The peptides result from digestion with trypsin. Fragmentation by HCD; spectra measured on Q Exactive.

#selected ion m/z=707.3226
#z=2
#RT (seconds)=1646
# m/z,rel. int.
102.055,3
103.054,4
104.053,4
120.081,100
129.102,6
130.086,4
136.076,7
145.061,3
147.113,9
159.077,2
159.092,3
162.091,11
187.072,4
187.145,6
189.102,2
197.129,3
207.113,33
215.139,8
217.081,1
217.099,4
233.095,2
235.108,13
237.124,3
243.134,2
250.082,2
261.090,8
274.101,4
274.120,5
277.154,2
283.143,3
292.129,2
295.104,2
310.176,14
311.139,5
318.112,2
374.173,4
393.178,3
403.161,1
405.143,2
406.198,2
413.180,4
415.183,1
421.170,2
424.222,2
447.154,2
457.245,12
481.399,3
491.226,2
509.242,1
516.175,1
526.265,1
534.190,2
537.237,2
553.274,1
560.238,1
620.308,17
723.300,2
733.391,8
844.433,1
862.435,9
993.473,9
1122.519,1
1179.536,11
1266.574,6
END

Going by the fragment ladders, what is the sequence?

The precursor at m/z 707.3226, charge 2+, has a neutral mass of 1412.631 Da.

y ions read from the C-terminal end; the starting point is water plus a proton (19.018):
y1 147.113: +128.095 = K
y2 310.176: +163.063 = Y
y3 457.245: +147.069 = F
y4 620.308: +163.063 = Y
y5 733.391: +113.083 = L/I
y6 862.435: +129.044 = E
y7 993.473: +131.038 = M
y8 1122.519: +129.046 = E
y9 1179.536: +57.017 = G
y10 1266.574: +87.038 = S
From the last y ion to the whole peptide (MH+): 147.06 = F

b ladder (N-terminus first), start = proton (1.007):
b2 235.108: +234.101 = perhaps A + Y, or F + S, or H + P (order unknown)
b3 292.129: +57.021 = G
b4 421.170: +129.041 = E

Match = FSGEMEIYFYK, mass (calc.) = 1412.632 Da. Telling L from I takes more than these masses.

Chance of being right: 0.99
Peak labels:
120.081 → imm F
207.113 → a_2
620.308 → y_4
310.176 → y_2
235.108 → b_2
457.245 → y_3
1179.536 → y_9
862.435 → y_6
147.113 → y_1
993.473 → y_7
261.090 → internal EM
733.391 → y_5
215.139 → internal EI-CO
136.076 → imm Y
129.102 → y_1-H2O
1266.574 → y_10
274.120 → b_3-H2O
311.139 → internal YF
217.099 → b_2-H2O
187.072 → internal GE
130.086 → y_1-NH3
274.101 → internal SGE
104.053 → imm M
374.173 → internal MEI
145.061 → internal SG
393.178 → a_4
102.055 → imm E
283.143 → internal YF-CO
421.170 → b_4
318.112 → internal GEM
406.198 → internal EIY
159.077 → internal GE-CO
447.154 → internal GEME
292.129 → b_3
277.154 → internal IY
233.095 → internal EM-CO
537.237 → internal MEIY
243.134 → internal EI
424.222 → internal IYF
405.143 → internal SGEM
1122.519 → y_8
403.161 → b_4-H2O